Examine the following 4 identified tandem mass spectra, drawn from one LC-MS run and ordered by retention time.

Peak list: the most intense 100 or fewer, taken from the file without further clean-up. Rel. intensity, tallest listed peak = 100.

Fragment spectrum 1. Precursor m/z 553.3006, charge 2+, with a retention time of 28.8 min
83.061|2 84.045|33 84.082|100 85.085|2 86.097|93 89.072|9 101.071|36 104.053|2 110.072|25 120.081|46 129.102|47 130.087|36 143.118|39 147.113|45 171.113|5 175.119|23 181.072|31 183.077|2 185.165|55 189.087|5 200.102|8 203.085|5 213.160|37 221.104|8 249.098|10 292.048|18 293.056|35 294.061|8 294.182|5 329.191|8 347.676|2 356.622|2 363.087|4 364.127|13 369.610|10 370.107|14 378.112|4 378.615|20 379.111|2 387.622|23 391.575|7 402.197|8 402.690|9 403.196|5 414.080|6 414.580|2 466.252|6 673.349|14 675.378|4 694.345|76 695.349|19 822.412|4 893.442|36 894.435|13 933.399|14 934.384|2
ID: LVAQPMHGPR
Posterior probability: 0.99
Mods: none; Mass error: +0.4 ppm; Order taken from the database: L1-V2, P5-M6, G8-P9
Ions assigned: 175.119 y1+ +R | 329.191 y3+ +GP | 466.252 y4+ +H | 694.345 y6+ +PM | 347.676 y6++ | 822.412 y7+ +Q | 893.442 y8+ +A | 213.160 b2+ +LV | 185.165 a2+ | 84.045 Q-NH3 immonium | 86.097 L/I immonium | 101.071 Q immonium | 104.053 M immonium | 110.072 H immonium | 695.349 y6+ M+1

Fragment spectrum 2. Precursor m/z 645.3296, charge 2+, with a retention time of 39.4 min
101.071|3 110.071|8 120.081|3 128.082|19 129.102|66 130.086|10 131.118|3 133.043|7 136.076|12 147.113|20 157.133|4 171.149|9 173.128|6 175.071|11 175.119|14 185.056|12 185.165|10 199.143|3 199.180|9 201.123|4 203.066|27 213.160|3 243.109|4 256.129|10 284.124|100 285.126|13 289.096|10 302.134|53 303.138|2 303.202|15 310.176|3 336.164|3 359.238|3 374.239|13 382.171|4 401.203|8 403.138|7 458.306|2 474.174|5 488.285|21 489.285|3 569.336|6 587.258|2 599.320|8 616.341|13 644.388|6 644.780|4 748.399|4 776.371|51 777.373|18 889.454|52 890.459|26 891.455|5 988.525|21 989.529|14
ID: DSVVLC(cam)QNAGVK
Posterior probability: 0.99
Mods: carbamidomethylation on C6; Mass error: +0.1 ppm; Order taken from the database: D1-S2, G10-V11
Ions assigned: 147.113 y1+ +K | 303.202 y3+ +GV | 374.239 y4+ +A | 488.285 y5+ +N | 616.341 y6+ +Q | 776.371 y7+ +C(cam) | 889.454 y8+ +L | 988.525 y9+ +V | 203.066 b2+ +DS | 302.134 b3+ +V | 401.203 b4+ +V | 129.102 y1-H2O+ | 130.086 y1-NH3+ | 599.320 y6-NH3+ | 185.056 b2-H2O+ | 284.124 b3-H2O+ | 175.071 a2+ | 171.149 internal VV-CO | 185.165 internal VL-CO | 199.143 internal VV | 213.160 internal VL | 243.109 internal QN | 289.096 internal C(cam)Q | 403.138 internal C(cam)QN | 474.174 internal C(cam)QNA | 101.071 Q immonium | 133.043 C(cam) immonium | 285.126 b3-H2O+ M+1 | 303.138 b3+ M+1 | 489.285 y5+ M+1 | 777.373 y7+ M+1 | 890.459 y8+ M+1 | 891.455 y8+ M+2 | 989.529 y9+ M+1

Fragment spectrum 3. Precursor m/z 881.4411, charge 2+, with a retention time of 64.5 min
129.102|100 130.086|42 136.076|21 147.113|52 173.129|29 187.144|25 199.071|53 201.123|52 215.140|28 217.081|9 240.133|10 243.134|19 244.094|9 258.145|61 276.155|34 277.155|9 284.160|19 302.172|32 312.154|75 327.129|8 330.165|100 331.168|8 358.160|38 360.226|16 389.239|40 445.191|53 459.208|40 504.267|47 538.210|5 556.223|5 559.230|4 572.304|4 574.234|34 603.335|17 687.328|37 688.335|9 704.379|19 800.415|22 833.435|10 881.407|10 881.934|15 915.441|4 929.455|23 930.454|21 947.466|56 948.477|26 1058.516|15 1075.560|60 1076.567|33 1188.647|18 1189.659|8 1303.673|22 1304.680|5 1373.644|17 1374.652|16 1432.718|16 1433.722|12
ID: (ac)-SSLEDIKNETVDLEK
Posterior probability: 0.99
Mods: acetylation on the N-terminus; Mass error: -0.2 ppm; Order taken from the database: S1-S2
Ions assigned: 147.113 y1+ +K | 276.155 y2+ +E | 389.239 y3+ +L | 504.267 y4+ +D | 603.335 y5+ +V | 704.379 y6+ +T | 833.435 y7+ +E | 947.466 y8+ +N | 1075.560 y9+ +K | 1188.647 y10+ +I | 1303.673 y11+ +D | 1432.718 y12+ +E | 217.081 b2+ +(ac)-SS | 330.165 b3+ +L | 459.208 b4+ +E | 574.234 b5+ +D | 687.328 b6+ +I | 929.455 b8+ +KN | 1373.644 b12+ | 129.102 y1-H2O+ | 130.086 y1-NH3+ | 258.145 y2-H2O+ | 199.071 b2-H2O+ | 312.154 b3-H2O+ | 556.223 b5-H2O+ | 302.172 a3+ | 173.129 internal SL-CO | 201.123 internal SL | 215.140 internal LE-CO | 243.134 internal LE | 244.094 internal NE | 358.160 internal LED | 445.191 internal SLED | 331.168 b3+ M+1 | 688.335 b6+ M+1 | 930.454 b8+ M+1 | 948.477 y8+ M+1 | 1076.567 y9+ M+1 | 1189.659 y10+ M+1 | 1304.680 y11+ M+1 | 1374.652 b12+ M+1 | 1433.722 y12+ M+1

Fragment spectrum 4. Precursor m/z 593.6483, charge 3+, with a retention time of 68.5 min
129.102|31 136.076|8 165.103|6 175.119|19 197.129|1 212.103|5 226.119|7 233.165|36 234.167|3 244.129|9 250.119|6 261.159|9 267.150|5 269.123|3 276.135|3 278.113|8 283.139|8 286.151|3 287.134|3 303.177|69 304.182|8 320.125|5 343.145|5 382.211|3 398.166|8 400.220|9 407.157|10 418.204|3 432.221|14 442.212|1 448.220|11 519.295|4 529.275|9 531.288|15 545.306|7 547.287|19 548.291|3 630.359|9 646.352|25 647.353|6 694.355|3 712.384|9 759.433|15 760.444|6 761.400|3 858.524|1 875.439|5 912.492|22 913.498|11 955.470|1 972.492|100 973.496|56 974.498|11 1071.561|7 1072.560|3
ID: IFFGDKVPNMVLDQR
Posterior probability: 0.99
Mods: none; Mass error: +2.6 ppm; Order taken from the database: I1-F2, F3-K6
Ions assigned: 175.119 y1+ +R | 303.177 y2+ +Q | 418.204 y3+ +D | 531.288 y4+ +L | 630.359 y5+ +V | 761.400 y6+ +M | 875.439 y7+ +N | 972.492 y8+ +P | 1071.561 y9+ +V | 261.159 b2+ +IF | 286.151 y2-NH3+ | 955.470 y8-NH3+ | 233.165 a2+ | 197.129 internal VP | 212.103 internal PN | 244.129 internal DK | 320.125 internal FGD | 343.145 internal PNM | 400.220 internal GDKV | 442.212 internal VPNM | 448.220 internal FGDK | 234.167 a2+ M+1 | 304.182 y2+ M+1 | 973.496 y8+ M+1 | 974.498 y8+ M+2 | 1072.560 y9+ M+1

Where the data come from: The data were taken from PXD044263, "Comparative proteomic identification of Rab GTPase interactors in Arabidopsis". Sample organism: Arabidopsis thaliana. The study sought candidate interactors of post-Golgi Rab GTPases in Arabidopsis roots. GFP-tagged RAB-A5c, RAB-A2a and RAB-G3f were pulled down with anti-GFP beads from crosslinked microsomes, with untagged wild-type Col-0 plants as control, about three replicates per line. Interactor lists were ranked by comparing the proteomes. Experimental condition: strain: Col-0; material: roots; treatment: naphthyl acetic acid; dose: 5 µM; time: 3 days after treatment (17 days growth); medium: 0.3x Murashige and Skoog, 1% sucrose, liquid; extract: anti-GFP co-immunoprecipitation of crosslinked microsomes. Proteins were cut into peptides with trypsin. Acquired on Q Exactive.